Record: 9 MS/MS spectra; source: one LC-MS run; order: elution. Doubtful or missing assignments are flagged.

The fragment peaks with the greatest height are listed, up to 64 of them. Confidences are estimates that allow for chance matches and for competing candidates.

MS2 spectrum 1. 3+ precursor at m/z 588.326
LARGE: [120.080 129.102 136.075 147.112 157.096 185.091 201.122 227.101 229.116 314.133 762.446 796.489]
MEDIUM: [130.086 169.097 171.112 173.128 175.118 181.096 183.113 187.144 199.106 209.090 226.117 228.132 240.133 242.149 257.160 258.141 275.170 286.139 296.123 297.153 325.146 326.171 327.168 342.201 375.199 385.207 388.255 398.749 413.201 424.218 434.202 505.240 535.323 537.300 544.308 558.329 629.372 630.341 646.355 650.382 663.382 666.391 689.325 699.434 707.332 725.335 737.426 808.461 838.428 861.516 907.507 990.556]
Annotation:
147.112	y1
187.144	y3²⁺
699.434	y6
796.489	y7
398.749	y7²⁺
227.101	b2
725.335	b7
838.428	b8
129.102	y1-H2O
130.086	y1-NH3
808.461	y15-NH3²⁺
209.090	b2-H2O
434.202	b4-H2O
505.240	b5-H2O
707.332	b7-H2O
199.106	a2
297.153	int(PQA)
327.168	int(PTQ)
424.218	int(QPPT)
537.300	int(PPTQI)
650.382	int(PPTQIL)
Sequence: EPPQATTLQPPTQILK as its M+1 isotope 0.90
Formula: C79H132N20O25
Intensity explained: 36%
Bond coverage: 7 of 15
Residues the ladder does not order: E1-P2, P3-T7, P11-Q13

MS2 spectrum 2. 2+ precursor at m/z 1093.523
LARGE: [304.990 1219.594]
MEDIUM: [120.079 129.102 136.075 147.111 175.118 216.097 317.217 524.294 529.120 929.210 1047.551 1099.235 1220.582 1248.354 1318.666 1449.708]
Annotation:
147.111	y1
317.217	y3
1047.551	y10
1219.594	y12
1318.666	y13
1449.708	y14
129.102	y1-H2O
216.097	int(NT)
136.075	imm(Y)
Sequence: LTGSYNTMVGN[Deamidated]NEGSMVLGLK 0.80; or LTGSYNTMVGNN[Deamidated]EGSMVLGLK 0.05
The fragments leave the site open.

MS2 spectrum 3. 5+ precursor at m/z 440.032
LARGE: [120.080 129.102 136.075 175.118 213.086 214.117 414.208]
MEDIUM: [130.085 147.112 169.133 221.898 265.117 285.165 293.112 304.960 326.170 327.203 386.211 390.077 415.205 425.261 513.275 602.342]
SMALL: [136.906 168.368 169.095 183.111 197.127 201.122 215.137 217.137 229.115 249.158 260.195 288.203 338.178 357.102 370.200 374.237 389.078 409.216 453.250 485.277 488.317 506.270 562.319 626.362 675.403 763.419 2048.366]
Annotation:
175.118	y1
288.203	y2
425.261	y3
562.319	y4
675.403	y5
453.250	y7²⁺
285.165	b2
414.208	b3
513.275	b4
626.362	b5
386.211	a3
136.075	imm(Y)
Sequence: RQEVIYELMQTELHHIR as its M+1 isotope 0.99
Formula: C96H155N29O28S
Intensity explained: 39%
Bond coverage: 10 of 16
Residues the ladder does not order: R1-Q2, Y6-Q10, T11-E12

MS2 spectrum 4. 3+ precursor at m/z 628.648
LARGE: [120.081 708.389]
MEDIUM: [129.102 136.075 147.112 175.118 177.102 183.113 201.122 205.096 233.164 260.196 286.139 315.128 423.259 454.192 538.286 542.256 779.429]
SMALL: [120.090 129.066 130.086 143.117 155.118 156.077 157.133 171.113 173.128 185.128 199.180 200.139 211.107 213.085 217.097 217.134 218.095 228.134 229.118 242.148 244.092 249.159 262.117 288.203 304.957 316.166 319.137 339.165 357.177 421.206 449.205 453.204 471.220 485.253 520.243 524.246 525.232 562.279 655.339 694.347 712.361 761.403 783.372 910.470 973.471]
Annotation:
147.112	y1
260.196	y2
423.259	y3
538.286	y4
708.389	y6
779.429	y7
910.470	y8
228.134	b2
471.220	b4
542.256	b5
655.339	b6
712.361	b7
973.471	b9
129.102	y1-H2O
130.086	y1-NH3
211.107	b2-NH3
339.165	b3-NH3
453.204	b4-H2O
454.192	b4-NH3
524.246	b5-H2O
525.232	b5-NH3
694.347	b7-H2O
200.139	a2
129.066	int(AG)
143.117	int(IG-CO)
157.133	int(AI-CO)
171.113	int(IG)
177.102	int(GF-CO)
185.128	int(AI)
201.122	int(LD-CO)
205.096	int(GF)
229.118	int(LD)
242.148	int(AIG)
244.092	int(QD)
262.117	int(FN)
286.139	int(GLD)
315.128	int(QDA)
319.137	int(GFN)
357.177	int(DAIG)
449.205	int(GLDY)
120.081	imm(F)
136.075	imm(Y)
Sequence: QVQDAIGFNMAGLDYLK as its M+1 isotope 0.99
Formula: C84H131N21O26S
Intensity explained: 81%
Bond coverage: 12 of 16
Residues the ladder does not order: Q1-V2, Q3-D4, F8-N9, G12-L13

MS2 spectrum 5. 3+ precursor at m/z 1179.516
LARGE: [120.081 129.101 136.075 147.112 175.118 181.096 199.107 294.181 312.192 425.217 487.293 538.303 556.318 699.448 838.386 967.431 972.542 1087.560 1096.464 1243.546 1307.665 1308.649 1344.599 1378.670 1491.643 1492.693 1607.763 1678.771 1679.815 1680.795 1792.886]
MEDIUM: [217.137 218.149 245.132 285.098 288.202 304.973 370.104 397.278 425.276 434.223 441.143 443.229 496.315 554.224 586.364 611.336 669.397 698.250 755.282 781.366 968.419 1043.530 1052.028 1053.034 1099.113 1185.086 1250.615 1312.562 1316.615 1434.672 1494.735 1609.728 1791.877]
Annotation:
147.112	y1
218.149	y2
434.223	y4
781.366	y7
838.386	y8
967.431	y9
1096.464	y10
1243.546	y11
1344.599	y12
1491.643	y13
285.098	b2
698.250	b5
755.282	b6
1312.562	b11
129.101	y1-H2O
120.081	imm(F)
136.075	imm(Y)
Sequence: M[Oxidation]HSYYGPPSYLGQSMSQIFTFEEGPSYSEAK as its M+2 isotope 0.85
Formula: C159H224N36O52S2
Intensity explained: 26%
Bond coverage: 14 of 30
Residues the ladder does not order: M1-H2, S3-Y5, P7-L11, G12-I18, P25-Y27, S28-E29

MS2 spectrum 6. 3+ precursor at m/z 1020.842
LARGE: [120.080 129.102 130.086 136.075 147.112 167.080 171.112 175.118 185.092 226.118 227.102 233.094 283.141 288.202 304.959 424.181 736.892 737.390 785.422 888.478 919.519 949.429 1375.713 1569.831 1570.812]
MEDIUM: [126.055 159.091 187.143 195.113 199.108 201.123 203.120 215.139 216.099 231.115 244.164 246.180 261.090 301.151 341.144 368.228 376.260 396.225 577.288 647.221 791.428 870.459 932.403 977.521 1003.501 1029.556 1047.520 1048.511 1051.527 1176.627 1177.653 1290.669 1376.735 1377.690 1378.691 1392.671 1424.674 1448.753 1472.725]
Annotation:
147.112	y1
246.180	y2
919.519	y9
1375.713	y13
736.892	y14²⁺
1569.831	y15
785.422	y15²⁺
949.429	b8
129.102	y1-H2O
130.086	y1-NH3
932.403	b8-NH3
283.141	a2
341.144	int(ENP)
396.225	int(PQGI)
120.080	imm(F)
136.075	imm(Y)
737.390	y14²⁺ 13C
Sequence: YFENPQGIPENTVPPPEMVGMITTVAVK as its M+2 isotope 0.90
Formula: C138H216N32O42S2
Intensity explained: 43%
Bond coverage: 7 of 27
Residues the ladder does not order: Y1-I8, P9-V13, P16-V19, G20-A26

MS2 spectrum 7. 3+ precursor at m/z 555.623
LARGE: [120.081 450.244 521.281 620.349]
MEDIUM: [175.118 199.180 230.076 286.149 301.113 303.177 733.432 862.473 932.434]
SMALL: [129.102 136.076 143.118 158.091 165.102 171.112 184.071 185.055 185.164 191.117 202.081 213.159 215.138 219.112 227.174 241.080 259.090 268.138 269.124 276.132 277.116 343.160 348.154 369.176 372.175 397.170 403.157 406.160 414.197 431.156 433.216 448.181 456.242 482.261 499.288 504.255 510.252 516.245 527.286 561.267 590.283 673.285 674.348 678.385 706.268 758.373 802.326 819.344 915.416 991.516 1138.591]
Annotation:
175.118	y1
303.177	y2
450.244	y3
521.281	y4
620.349	y5
733.432	y6
862.473	y7
991.516	y8
1138.591	y9
227.174	b2
456.242	b4
527.286	b5
674.348	b6
932.434	b8
158.091	y1-NH3
286.149	y2-NH3
433.216	y3-NH3
504.255	y4-NH3
510.252	b5-NH3
199.180	a2
499.288	a5
143.118	int(VA-CO)
171.112	int(VA)
185.164	int(LV-CO)
191.117	int(AF-CO)
202.081	int(N[Deamidated]N-CO)
213.159	int(LV)
219.112	int(AF)
230.076	int(N[Deamidated]N)
241.080	int(EE-H2O)
259.090	int(EE)
276.132	int(FQ)
277.116	int(FE)
301.113	int(N[Deamidated]NA)
343.160	int(LN[Deamidated]N)
348.154	int(AFE)
372.175	int(EEL)
406.160	int(FEE)
414.197	int(LN[Deamidated]NA)
448.181	int(N[Deamidated]NAF)
120.081	imm(F)
Sequence: LLN[Deamidated]NAFEELVAFQR 0.60; or LLNN[Deamidated]AFEELVAFQR 0.35
The fragments leave the site open.

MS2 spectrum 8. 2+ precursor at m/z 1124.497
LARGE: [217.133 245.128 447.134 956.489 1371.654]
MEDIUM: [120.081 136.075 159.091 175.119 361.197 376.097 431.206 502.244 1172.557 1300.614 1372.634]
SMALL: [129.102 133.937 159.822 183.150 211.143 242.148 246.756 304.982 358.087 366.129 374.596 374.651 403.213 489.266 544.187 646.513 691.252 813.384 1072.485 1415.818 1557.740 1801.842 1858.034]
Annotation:
175.119	y1
361.197	y2
956.489	y7
1172.557	y9
1300.614	y10
1371.654	y11
1557.740	y12
1801.842	y14
376.097	b3
447.134	b4
544.187	b5
691.252	b6
358.087	b3-H2O
217.133	int(PF-CO)
242.148	int(LQ)
245.128	int(PF)
431.206	int(PFW)
502.244	int(APFW)
120.081	imm(F)
159.091	imm(W)
Sequence: C[Pyro-carbamidomethyl]TMAPFWAQTDPQELQWR 0.70

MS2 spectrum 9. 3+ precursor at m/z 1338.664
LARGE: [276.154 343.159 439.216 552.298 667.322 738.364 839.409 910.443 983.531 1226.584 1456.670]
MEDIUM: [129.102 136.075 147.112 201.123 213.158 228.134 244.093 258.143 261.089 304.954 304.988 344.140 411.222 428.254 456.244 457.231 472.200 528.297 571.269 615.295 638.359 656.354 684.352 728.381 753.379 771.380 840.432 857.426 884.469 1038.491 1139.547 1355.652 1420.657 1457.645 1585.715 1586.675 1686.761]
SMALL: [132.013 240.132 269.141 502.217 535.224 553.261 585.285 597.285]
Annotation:
147.112	y1
276.154	y2
439.216	y3
552.298	y4
667.322	y5
738.364	y6
839.409	y7
910.443	y8
1038.491	y9
1139.547	y10
1226.584	y11
1456.670	y13
1585.715	y14
1686.761	y15
228.134	b2
343.159	b3
456.244	b4
571.269	b5
684.352	b6
771.380	b7
884.469	b8
983.531	b9
129.102	y1-H2O
258.143	y2-H2O
553.261	b5-H2O
753.379	b7-H2O
656.354	a6
201.123	int(IS)
213.158	int(LV)
244.093	int(QD)
261.089	int(EM)
344.140	int(DID)
472.200	int(QDID)
136.075	imm(Y)
Sequence: VQDIDISLVLGSLEDIIEMELTETESTQATADIYEK as its M+2 isotope 0.90
Formula: C173H283N39O67S
Intensity explained: 78%
Bond coverage: 22 of 35
Residues the ladder does not order: V1-Q2, L10-L21, T24-E25

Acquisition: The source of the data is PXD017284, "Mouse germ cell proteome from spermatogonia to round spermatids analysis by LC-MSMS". The sample is from Mus musculus. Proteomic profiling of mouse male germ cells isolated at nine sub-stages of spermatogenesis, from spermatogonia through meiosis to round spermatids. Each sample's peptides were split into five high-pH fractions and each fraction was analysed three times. Recorded for this sample: material: male germ cells; fraction: fraction 3. Digest: trypsin. The instrument was Q Exactive HF, and the fragmentation method was HCD.